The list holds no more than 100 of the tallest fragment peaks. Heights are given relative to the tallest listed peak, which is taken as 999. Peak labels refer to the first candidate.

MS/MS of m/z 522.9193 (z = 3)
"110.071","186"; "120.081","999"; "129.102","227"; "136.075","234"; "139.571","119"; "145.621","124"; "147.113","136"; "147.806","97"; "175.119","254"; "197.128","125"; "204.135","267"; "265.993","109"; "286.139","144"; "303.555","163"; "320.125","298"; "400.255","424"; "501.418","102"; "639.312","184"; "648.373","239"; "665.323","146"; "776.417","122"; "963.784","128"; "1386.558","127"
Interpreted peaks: 120.081 = immonium F | 129.102 = y1-H2O | 147.113 = y1 | 197.128 = PV internal | 204.135 = y2 | 320.125 = b3 | 400.255 = y4 | 648.373 = y6
Call: DGFVQDEGATFPVGK, probability 0.90
Monoisotopic mass: 1565.7362 Da; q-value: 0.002; Protein match: Complement component C7 (C7, Q29RQ1); Residues: 579-593; Observed mass: 1565.736 Da

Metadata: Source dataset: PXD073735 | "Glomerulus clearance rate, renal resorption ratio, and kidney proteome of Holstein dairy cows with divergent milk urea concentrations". Organism(s): Bos taurus. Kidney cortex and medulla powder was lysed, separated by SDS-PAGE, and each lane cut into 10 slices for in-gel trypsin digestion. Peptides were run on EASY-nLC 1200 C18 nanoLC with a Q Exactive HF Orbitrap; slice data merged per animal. Experimental condition: strain: German Holstein; material: kidney cortex and medulla; medium: total mixed ration, 15% crude protein. The proteins underwent trypsin digestion. Note that the instrument was Q Exactive HF.